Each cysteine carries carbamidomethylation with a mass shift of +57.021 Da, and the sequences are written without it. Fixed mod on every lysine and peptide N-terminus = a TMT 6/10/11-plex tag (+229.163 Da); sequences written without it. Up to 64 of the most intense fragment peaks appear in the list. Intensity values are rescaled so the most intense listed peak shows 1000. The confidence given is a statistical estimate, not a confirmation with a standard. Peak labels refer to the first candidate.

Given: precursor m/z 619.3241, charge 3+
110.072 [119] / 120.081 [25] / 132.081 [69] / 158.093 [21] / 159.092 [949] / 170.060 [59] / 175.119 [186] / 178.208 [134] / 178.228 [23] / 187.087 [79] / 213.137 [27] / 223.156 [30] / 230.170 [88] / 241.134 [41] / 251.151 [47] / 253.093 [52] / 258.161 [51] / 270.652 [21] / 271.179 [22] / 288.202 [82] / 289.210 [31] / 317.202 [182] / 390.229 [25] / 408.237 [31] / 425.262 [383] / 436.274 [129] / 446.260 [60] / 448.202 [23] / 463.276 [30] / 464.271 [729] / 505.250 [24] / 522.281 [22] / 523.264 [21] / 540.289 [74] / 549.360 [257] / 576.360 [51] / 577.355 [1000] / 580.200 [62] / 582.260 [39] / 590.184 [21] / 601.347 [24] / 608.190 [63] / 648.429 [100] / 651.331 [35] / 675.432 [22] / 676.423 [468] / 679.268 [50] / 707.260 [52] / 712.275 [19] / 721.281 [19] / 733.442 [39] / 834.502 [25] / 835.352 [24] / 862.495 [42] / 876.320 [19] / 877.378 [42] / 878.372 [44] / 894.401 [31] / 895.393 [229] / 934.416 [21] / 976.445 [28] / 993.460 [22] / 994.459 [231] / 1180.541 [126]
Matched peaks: 175.12 [y1 +R] | 288.20 [y2 +L] | 425.26 [y3 +H] | 213.14 [y3^2] | 540.29 [y4 +D] | 895.39 [y7 +N(-nh3)EE] | 448.20 [y7^2] | 994.46 [y8 +V] | 1180.54 [y9 +W] | 317.20 [b1 +S] | 464.27 [b2 +F] | 577.36 [b3 +L] | 676.42 [b4 +V] | 862.50 [b5 +W] | 158.09 [y1-NH3] | 271.18 [y2-NH3] | 408.24 [y3-NH3] | 522.28 [y4-H2O] | 523.26 [y4-NH3] | 877.38 [y7-H2O] | 878.37 [y7-NH3] | 976.45 [y8-H2O] | 582.26 [y9-NH3^2] | 446.26 [b2-H2O] | 289.21 [a1] | 436.27 [a2] | 549.36 [a3] | 648.43 [a4] | 223.16 [int HL-CO] | 251.15 [int HL] | 253.09 [int DH] | 110.07 [imm H] | 120.08 [imm F] | 159.09 [imm W] | 230.17 [intact tag]
Candidate: SFLVWVN(-nh3)EEDHLR
How sure: moderate, 75%
Runners-up: -
Neutral mass: 1854.950 Da

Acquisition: Biological source: Mus musculus. The sample: run type: fraction series; material: tibialis anterior muscle. Digestion protease: trypsin. Spectra from LTQ Orbitrap Elite, fragmentation method HCD.